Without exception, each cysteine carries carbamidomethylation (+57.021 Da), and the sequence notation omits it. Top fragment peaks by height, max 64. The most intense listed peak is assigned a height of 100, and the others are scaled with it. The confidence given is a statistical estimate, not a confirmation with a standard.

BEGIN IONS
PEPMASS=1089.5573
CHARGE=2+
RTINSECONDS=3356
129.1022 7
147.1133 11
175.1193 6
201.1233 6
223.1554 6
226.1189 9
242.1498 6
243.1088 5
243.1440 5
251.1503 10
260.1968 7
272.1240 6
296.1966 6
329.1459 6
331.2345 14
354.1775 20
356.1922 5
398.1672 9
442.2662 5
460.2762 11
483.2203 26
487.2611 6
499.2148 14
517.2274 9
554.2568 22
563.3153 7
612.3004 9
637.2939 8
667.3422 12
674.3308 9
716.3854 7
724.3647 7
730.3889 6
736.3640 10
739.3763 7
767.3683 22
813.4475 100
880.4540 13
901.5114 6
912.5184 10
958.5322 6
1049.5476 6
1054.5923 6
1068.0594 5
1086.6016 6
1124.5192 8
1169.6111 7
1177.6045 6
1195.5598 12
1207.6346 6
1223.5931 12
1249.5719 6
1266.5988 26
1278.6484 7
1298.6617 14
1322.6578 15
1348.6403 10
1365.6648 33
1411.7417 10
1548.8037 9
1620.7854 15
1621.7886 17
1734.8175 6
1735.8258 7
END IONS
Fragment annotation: 147.1133 -> y1; 260.1968 -> y2; 331.2345 -> y3; 460.2762 -> y4; 813.4475 -> y8; 912.5184 -> y9; 1054.5923 -> y11; 1169.6111 -> y12; 1298.6617 -> y13; 1411.7417 -> y14; 1548.8037 -> y15; 272.1240 -> b2; 517.2274 -> b5; 767.3683 -> b7; 880.4540 -> b8; 1124.5192 -> b10; 1195.5598 -> b11; 1266.5988 -> b12; 1365.6648 -> b13; 129.1022 -> y1-H2O; 442.2662 -> y4-H2O; 398.1672 -> b4-H2O; 499.2148 -> b5-H2O; 612.3004 -> b6-H2O; 674.3308 -> b13-H2O 2+; 739.3763 -> a7; 201.1233 -> internal-LS; 223.1554 -> internal-LH-CO; 226.1189 -> internal-PGA; 242.1498 -> internal-AAV; 251.1503 -> internal-LH; 329.1459 -> internal-AQE; 354.1775 -> internal-PGAQ; 483.2203 -> internal-PGAQE; 554.2568 -> internal-PGAQEA
Putative IDs: {"[Carbamyl]-DLSGTLHIEDAAVPGAQEALK": 0.99}
Calculated monoisotopic mass: 2177.0964 Da
Bonds covered: 14 of 20
Organism: Homo sapiens
Observed mass: 2177.100 Da
Order not fixed by the main ion series: D1-L2, S3-T5, P14-Q17

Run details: Sample origin: Homo sapiens. The sample: clinical group: histologically normal; time: adult; material: monocytes; extract: basic reversed-phase peptide fractionation; method: basic reversed-phase fractionation, LTQ Orbitrap Elite; fraction: 05. Fragmentation method: HCD.